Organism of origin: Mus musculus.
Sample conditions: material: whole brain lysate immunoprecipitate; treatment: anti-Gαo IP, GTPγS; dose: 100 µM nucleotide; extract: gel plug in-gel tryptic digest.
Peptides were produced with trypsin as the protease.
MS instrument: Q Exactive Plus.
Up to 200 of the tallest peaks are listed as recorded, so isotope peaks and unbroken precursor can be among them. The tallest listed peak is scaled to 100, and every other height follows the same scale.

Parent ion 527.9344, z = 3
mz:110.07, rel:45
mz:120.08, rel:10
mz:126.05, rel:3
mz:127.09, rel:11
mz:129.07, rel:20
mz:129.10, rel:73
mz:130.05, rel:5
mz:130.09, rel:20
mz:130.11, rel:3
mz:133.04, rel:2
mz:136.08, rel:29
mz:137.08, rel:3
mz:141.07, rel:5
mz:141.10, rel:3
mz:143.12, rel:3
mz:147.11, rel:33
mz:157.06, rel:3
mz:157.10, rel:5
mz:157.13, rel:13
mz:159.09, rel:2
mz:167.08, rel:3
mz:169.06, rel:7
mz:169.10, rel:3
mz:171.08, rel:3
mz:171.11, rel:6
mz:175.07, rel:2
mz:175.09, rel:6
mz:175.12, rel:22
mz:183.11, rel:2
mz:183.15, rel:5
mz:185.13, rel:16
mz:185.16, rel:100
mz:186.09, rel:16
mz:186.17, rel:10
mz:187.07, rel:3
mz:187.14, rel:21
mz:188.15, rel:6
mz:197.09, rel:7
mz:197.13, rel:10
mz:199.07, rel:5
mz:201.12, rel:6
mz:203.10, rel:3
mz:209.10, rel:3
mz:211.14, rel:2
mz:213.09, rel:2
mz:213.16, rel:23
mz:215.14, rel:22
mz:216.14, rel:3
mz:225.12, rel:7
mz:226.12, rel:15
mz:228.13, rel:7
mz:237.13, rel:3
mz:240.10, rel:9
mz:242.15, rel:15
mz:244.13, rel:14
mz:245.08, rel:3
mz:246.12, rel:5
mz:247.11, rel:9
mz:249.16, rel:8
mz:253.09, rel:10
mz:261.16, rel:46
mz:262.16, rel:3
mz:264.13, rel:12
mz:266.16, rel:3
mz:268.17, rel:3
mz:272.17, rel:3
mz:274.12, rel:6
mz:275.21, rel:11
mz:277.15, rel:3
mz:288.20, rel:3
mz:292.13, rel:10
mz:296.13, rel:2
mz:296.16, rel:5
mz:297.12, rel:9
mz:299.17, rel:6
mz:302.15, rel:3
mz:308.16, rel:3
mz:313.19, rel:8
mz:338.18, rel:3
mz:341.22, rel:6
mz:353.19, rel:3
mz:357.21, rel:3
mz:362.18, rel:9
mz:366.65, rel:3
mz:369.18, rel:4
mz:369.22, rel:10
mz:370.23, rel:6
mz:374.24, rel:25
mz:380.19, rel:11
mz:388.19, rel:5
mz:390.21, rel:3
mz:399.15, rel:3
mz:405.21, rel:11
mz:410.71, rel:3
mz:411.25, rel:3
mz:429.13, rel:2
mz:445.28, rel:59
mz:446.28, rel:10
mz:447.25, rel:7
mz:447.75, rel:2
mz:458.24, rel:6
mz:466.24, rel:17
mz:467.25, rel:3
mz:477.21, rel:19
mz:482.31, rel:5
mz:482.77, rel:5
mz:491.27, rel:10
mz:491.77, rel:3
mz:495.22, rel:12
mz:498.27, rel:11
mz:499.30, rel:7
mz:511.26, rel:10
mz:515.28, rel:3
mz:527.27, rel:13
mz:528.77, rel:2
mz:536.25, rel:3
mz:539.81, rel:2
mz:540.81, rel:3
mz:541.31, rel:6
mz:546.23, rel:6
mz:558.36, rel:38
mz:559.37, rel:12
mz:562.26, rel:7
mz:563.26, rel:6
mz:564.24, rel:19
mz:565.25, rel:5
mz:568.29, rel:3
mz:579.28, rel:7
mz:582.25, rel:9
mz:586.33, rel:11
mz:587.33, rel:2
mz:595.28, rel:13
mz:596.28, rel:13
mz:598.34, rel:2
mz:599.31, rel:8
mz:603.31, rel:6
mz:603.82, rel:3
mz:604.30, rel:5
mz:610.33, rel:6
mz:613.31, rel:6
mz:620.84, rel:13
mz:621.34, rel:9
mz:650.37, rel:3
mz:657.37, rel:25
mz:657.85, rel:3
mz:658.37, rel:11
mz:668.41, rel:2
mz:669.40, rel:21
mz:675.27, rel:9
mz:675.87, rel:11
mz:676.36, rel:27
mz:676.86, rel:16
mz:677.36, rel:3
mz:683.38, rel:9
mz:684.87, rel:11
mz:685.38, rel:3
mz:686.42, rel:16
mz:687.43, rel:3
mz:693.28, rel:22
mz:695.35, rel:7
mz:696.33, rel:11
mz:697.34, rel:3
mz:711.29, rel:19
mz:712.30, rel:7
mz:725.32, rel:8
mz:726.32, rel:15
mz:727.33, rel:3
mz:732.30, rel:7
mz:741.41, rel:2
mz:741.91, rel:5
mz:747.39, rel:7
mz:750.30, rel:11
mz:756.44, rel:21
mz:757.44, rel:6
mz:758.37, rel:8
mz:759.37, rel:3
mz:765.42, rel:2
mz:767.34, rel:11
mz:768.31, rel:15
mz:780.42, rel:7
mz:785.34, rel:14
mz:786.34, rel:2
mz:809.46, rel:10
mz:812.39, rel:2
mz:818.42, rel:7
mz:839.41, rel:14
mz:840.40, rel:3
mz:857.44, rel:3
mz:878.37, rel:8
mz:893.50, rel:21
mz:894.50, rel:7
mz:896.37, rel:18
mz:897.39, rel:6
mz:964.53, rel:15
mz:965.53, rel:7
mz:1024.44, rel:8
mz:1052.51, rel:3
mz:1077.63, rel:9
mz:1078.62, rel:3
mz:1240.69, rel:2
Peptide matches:
  ELHDSEGQQLALNK (almost certain, 99%)
Modified residues: none | Chemical formula: C66H108N20O25 | Monoisotopic mass: 1580.7794 Da | Mass error: +1.2 ppm | Matched intensity: 34% | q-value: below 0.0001 | Protein match: Serine/threonine-protein kinase MRCK alpha (Cdc42bpa, Q3UU96) | Protein positions: 721-734 | Neutral mass: 1580.781 Da | Order not shown by the fragments: E1-H3
What each peak is:
147.11: y1
261.16: y2
374.24: y3
445.28: y4
558.36: y5
686.42: y6
380.19: b3
495.22: b4
582.25: b5
711.29: b6
768.31: b7
896.37: b8
1024.44: b9
129.10: y1-H2O
130.09: y1-NH3
244.13: y2-NH3
357.21: y3-NH3
669.40: y6-NH3
225.12: b2-H2O
362.18: b3-H2O
477.21: b4-H2O
564.24: b5-H2O
693.28: b6-H2O
750.30: b7-H2O
878.37: b8-H2O
215.14: a2
299.17: internal-ALN
313.19: internal-QLA
110.07: immonium H
130.11: y1-H2O 13C
216.14: a2 13C
262.16: y2 13C
446.28: y4 13C
559.37: y5 13C
565.25: b5-H2O 13C
687.43: y6 13C
712.30: b6 13C